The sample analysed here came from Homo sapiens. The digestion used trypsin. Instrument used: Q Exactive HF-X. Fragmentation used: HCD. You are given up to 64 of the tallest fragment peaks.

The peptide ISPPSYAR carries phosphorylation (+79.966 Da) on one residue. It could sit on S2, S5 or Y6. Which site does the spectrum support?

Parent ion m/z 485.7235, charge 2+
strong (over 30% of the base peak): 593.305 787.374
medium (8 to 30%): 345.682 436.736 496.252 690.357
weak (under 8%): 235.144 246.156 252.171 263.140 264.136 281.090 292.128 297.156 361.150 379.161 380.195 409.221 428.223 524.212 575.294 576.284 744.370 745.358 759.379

Judged by y_6^2 at 345.682, y_5 at 593.305 and y_6 at 690.357, the fit is to S2 and not to S5. y_6^2 at 345.682, y_5 at 593.305 and y_6 at 690.357: consistent with S2, not with Y6. The modification resides on S2; written in full, IS[+79.9663]PPSYAR.

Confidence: secure, 99%
Fragment matches:
- y_2, 246.16
- b_2, 281.09
- y_5^2, 297.16
- y_6^2, 345.68
- y_7-H3PO4^2, 380.20
- y_3, 409.22
- precursor-H3PO4^2, 436.74
- y_4, 496.25
- y_5-H2O, 575.29
- y_5-NH3, 576.28
- y_5, 593.31
- y_6, 690.36
- y_7-H3PO4, 759.38